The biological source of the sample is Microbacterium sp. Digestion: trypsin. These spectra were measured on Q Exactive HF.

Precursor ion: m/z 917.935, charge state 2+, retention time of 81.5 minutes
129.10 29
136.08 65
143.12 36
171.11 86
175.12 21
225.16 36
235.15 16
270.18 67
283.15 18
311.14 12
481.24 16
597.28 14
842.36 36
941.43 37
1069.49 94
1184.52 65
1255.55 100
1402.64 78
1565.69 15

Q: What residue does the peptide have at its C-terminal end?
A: It is arginine (R).

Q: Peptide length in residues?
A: 16 amino acid residues.

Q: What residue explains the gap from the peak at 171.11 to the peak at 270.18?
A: A gap of 99.07 fits valine (V), residue mass 99.07.

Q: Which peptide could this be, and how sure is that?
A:
- VAVYFADGAVNMYQMR [high]

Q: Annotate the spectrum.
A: y1 = 175.12, y4 = 597.28, y6 = 842.36, y7 = 941.43, y9 = 1069.49, y10 = 1184.52, y11 = 1255.55, y13 = 1565.69, b2 = 171.11, b3 = 270.18, a2 = 143.12, int(YF-CO) = 283.15, int(YF) = 311.14, int(AVYF) = 481.24, imm Y = 136.08

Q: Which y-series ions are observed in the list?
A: y1, y4, y6, y7, y9, y10, y11 and y13.

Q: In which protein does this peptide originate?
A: CDP-glycerol glycerophosphotransferase family protein (NMQ05_11555, A0ACD4B2J5, Microbacterium maritypicum), residues 44 to 59 (shared; other genes: 3).